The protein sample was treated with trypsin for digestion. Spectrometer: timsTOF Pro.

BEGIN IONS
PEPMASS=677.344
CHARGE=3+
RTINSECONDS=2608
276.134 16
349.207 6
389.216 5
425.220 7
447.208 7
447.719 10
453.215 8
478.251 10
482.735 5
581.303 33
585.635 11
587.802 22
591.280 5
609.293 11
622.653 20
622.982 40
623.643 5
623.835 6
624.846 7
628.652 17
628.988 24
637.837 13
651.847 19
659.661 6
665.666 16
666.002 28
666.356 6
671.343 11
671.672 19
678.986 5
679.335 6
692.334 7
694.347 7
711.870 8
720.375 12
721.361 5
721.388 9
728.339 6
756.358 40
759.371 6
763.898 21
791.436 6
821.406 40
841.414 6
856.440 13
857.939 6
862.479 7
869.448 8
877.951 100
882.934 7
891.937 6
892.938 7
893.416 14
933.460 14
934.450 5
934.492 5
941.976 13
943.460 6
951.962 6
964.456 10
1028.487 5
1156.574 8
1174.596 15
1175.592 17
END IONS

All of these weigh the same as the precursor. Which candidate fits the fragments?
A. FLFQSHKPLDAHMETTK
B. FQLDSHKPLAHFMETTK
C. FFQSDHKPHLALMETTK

Chosen: B (FQLDSHKPLAHFMETTK). Matched b and y fragment ions: 6 for A, 24 for B and 6 for C.

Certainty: secure
Peak labels: 349.207 is y3; 478.251 is y4; 609.293 is y5; 756.358 is y6; 893.416 is y7; 447.208 is y7^2+; 964.456 is y8; 482.735 is y8^2+; 1174.596 is y10; 587.802 is y10^2+; 651.847 is y11^2+; 720.375 is y12^2+; 763.898 is y13^2+; 821.406 is y14^2+; 877.951 is y15^2+; 585.635 is y15^3+; 941.976 is y16^2+; 276.134 is b2; 389.216 is b3; 591.280 is b5; 728.339 is b6; 856.440 is b7; 637.837 is b11^2+; 841.414 is b14^2+; 891.937 is b15^2+; 1156.574 is y10-18; 711.870 is y12-17^2+; 869.448 is y15-17^2+; 882.934 is b15-18^2+; 933.460 is b16-18^2+; 671.343 is precursor-18^3+; 671.672 is precursor-17^3+; 1175.592 is y10 13C